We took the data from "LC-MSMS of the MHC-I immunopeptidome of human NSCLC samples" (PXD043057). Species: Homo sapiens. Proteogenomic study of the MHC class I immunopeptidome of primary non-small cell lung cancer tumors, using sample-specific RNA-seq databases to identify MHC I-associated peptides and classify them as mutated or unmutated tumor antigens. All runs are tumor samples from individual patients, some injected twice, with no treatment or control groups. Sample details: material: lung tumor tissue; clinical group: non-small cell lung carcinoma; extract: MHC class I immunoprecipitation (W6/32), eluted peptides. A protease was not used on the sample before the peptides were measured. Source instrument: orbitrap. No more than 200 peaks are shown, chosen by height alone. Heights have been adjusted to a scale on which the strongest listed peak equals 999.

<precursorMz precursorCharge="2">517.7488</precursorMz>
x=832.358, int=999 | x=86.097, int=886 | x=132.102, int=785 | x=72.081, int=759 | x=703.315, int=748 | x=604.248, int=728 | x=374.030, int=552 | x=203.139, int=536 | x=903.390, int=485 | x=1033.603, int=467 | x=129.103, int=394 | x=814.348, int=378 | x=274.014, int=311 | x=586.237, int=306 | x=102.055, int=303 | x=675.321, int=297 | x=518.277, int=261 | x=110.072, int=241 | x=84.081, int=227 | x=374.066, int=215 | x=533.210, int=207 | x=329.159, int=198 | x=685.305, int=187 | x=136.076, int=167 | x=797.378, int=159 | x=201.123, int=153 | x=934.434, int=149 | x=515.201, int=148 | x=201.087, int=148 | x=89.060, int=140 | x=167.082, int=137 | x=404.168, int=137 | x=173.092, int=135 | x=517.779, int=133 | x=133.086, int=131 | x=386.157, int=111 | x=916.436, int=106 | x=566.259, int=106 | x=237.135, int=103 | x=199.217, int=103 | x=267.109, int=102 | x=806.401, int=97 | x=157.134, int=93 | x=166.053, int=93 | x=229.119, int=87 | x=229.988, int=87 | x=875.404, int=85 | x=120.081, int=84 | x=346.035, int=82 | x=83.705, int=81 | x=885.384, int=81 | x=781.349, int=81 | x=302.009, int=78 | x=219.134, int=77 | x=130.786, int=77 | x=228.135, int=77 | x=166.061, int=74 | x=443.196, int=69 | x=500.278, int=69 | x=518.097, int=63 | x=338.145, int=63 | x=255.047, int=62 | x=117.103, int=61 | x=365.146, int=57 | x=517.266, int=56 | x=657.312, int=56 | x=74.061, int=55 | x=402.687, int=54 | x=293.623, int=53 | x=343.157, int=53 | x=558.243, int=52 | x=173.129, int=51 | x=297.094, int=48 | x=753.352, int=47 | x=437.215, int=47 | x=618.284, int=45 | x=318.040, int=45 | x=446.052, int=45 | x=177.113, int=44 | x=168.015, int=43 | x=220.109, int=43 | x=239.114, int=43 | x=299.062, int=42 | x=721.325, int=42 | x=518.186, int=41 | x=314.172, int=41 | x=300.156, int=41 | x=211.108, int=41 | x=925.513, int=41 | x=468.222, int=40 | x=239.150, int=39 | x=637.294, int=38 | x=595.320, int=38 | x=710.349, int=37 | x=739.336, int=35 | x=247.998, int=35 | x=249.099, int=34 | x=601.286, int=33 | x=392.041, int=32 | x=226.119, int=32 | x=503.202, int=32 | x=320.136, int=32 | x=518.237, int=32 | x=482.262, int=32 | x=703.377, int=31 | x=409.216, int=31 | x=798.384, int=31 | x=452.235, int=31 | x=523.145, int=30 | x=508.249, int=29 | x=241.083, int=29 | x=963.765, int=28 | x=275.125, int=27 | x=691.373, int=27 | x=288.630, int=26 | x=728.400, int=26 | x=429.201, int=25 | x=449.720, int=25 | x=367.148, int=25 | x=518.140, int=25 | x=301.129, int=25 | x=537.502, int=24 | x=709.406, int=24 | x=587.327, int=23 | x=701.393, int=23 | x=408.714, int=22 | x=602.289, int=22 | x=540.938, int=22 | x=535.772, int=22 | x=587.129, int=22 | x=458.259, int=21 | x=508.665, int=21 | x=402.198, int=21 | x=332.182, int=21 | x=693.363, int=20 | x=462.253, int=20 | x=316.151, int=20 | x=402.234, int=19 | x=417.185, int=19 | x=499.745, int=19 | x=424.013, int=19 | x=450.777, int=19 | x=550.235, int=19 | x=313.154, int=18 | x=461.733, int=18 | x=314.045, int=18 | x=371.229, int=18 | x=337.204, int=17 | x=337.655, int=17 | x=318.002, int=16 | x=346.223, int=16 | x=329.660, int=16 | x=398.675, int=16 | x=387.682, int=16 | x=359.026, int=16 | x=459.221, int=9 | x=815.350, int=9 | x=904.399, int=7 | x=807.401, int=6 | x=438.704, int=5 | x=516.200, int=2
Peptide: EHHEAVEAL (almost certain)
Mods: none
Elemental formula: C44H67N13O16
Calculated mass: 1033.4829 Da
Mass error: +0.2 ppm
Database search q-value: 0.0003
From protein: Protein scribble homolog (SCRIB, Q14160)
Residues: 792-800
Measured neutral mass: 1033.483 Da
Annotation:
- 72.081: imm(V)
- 86.097: imm(L/I)
- 102.055: a1
- 110.072: imm(H)
- 132.102: y1
- 173.092: internal EA-CO
- 201.087: internal EA
- 201.123: internal VE-CO
- 203.139: y2
- 211.108: internal VE-H2O
- 229.119: internal VE
- 239.114: a2
- 249.099: b2-H2O
- 267.109: b2
- 275.125: internal HH
- 293.623: b5-H2O++
- 300.156: internal EAV
- 314.172: y3-H2O
- 320.136: internal HEA-H2O
- 332.182: y3
- 338.145: internal HEA
- 343.157: b6-H2O++
- 386.157: b3-H2O
- 404.168: b3
- 429.201: internal EAVE
- 437.215: internal HEAV
- 443.196: b8-H2O++
- 515.201: b4-H2O
- 516.200: b4-H2O iso1
- 533.210: b4
- 586.237: b5-H2O
- 604.248: b5
- 675.321: a6
- 685.305: b6-H2O
- 703.315: b6
- 814.348: b7-H2O
- 815.350: b7-H2O iso1
- 832.358: b7
- 875.404: a8
- 885.384: b8-H2O
- 903.390: b8
- 904.399: b8 iso1